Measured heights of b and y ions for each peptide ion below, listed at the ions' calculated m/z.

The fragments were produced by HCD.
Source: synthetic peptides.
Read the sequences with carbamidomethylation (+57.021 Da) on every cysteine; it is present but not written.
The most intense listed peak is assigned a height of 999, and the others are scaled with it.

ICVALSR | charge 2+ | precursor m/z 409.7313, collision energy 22
175.119 16 y1
262.151 37 y2
273.174 2 y5(2+)
274.122 446 b2
353.189 187 y6(2+)
373.190 72 b3
375.235 69 y3
444.228 24 b4
446.272 385 y4
545.341 999 y5
557.312 2 b5
705.371 439 y6

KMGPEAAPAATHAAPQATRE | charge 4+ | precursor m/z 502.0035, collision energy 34
148.060 155 y1
238.627 5 y4(2+)
260.143 30 b2
272.133 60 b5(2+)
304.162 33 y2
307.652 87 b6(2+)
317.164 52 b3
343.171 58 b7(2+)
351.182 669 y6(2+)
386.701 49 y7(2+)
391.697 12 b8(2+)
405.209 130 y3
414.217 63 b4
435.552 32 b14(3+)
440.893 364 y13(3+)
476.246 432 y4
490.749 220 y9(2+)
513.258 9 b11(2+)
531.266 44 y16(3+)
541.273 125 y10(2+)
543.260 416 b5
576.791 184 y11(2+)
581.787 56 b12(2+)
604.305 174 y5
612.310 306 y12(2+)
614.297 930 b6
617.306 106 b13(2+)
652.824 174 b14(2+)
660.836 999 y13(2+)
685.334 356 b7
696.355 40 y14(2+)
701.351 721 b15(2+)
701.358 721 y6
772.395 304 y7
843.432 298 y8
853.424 8 b9
873.432 11 y18(2+)
980.491 98 y9
1025.508 9 b11
1081.538 36 y10
1152.576 17 y11
1223.613 6 y12

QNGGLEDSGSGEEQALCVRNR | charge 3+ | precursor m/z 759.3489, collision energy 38
175.119 242 y1
243.109 100 b2
272.669 17 y4(2+)
289.162 151 y2
300.130 29 b3
352.685 30 y5(2+)
357.152 38 b4
409.227 46 y6(2+)
444.745 57 y7(2+)
445.263 31 y3
470.236 9 b5
508.775 236 y8(2+)
544.331 34 y4
573.296 216 y9(2+)
637.817 46 y10(2+)
666.328 126 y11(2+)
704.362 44 y5
709.844 123 y12(2+)
738.355 287 y13(2+)
781.871 999 y14(2+)
817.446 27 y6
839.384 437 y15(2+)
888.483 34 y7
903.905 330 y16(2+)
960.447 77 y17(2+)
988.958 64 y18(2+)
1016.542 16 y8
1017.469 183 y19(2+)
1074.490 38 y20(2+)
1145.584 12 y9

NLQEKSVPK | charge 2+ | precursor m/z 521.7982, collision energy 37
147.113 381 y1
228.134 132 b2
244.166 999 y2
343.234 43 y3
356.193 133 b3
430.266 35 y4
464.777 47 y8(2+)
485.235 62 b4
558.361 38 y5
613.330 33 b5
687.404 119 y6
700.362 100 b6
799.431 83 b7
815.462 281 y7

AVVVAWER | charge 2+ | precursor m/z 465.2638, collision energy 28
171.113 581 b2
175.119 65 y1
270.181 340 b3
281.143 3 y4(2+)
304.162 34 y2
330.677 16 y5(2+)
369.250 46 b4
380.211 52 y6(2+)
429.745 4 y7(2+)
440.287 13 b5
490.241 215 y3
561.278 878 y4
660.346 864 y5
759.415 999 y6
858.483 13 y7

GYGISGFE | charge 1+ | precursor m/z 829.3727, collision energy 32
148.060 103 y1
278.114 999 b3
295.129 422 y2
439.182 553 y4
478.230 254 b5
609.288 232 y6
682.320 218 b7

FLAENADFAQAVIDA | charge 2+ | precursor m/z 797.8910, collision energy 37
205.082 745 y2
261.160 729 b2
318.166 283 y3
332.197 304 b3
461.239 132 b4
575.282 177 b5
646.320 230 b6
761.346 999 b7
908.415 839 b8
979.452 401 b9
1107.510 104 b10
1178.548 133 b11

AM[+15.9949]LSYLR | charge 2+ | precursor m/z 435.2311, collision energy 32
175.119 277 y1
219.080 239 b2
288.203 55 y2
332.164 18 b3
399.713 8 y6(2+)
451.266 117 y3
538.298 589 y4
651.382 999 y5
798.418 14 y6

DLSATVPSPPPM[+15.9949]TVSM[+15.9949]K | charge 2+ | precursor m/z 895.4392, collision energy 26
229.118 17 b2
316.150 27 b3
381.180 37 y3
387.187 23 b4
480.249 28 y4
488.235 74 b5
510.249 80 y9(2+)
553.765 7 y10(2+)
587.304 93 b6
602.291 115 y11(2+)
651.825 34 y12(2+)
684.356 3 b7
771.388 4 b8
781.384 3 y15(2+)
825.384 8 y7
922.437 20 y8
1019.490 253 y9
1106.522 23 y10
1203.575 999 y11
1302.643 36 y12
1403.691 15 y13
1409.698 4 b14

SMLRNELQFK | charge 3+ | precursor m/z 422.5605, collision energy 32
147.113 380 y1
219.080 93 b2
294.181 388 y2
366.179 10 b6(2+)
389.708 8 y6(2+)
422.240 219 y3
422.721 117 b7(2+)
467.759 111 y7(2+)
488.265 29 b4
524.301 999 y8(2+)
535.324 75 y4
589.821 179 y9(2+)
664.366 17 y5
731.350 83 b6
778.409 36 y6
844.435 9 b7

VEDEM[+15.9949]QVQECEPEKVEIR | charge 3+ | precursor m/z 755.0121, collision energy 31
175.119 234 y1
229.118 582 b2
288.203 570 y2
322.708 31 y5(2+)
344.145 278 b3
417.246 297 y3
435.756 293 y7(2+)
473.188 100 b4
516.314 238 y4
580.292 178 y9(2+)
620.223 71 b5
644.409 200 y5
644.814 255 y10(2+)
708.843 639 y11(2+)
748.282 132 b6
758.377 617 y12(2+)
773.452 103 y6
822.406 284 y13(2+)
847.350 53 b7
870.504 999 y7
895.924 264 y14(2+)
960.445 108 y15(2+)
999.547 179 y8
1017.959 485 y16(2+)
1082.480 112 y17(2+)
1159.578 306 y9
1288.620 280 y10
1416.679 331 y11
1515.747 86 y12
1643.806 19 y13
1747.715 18 b14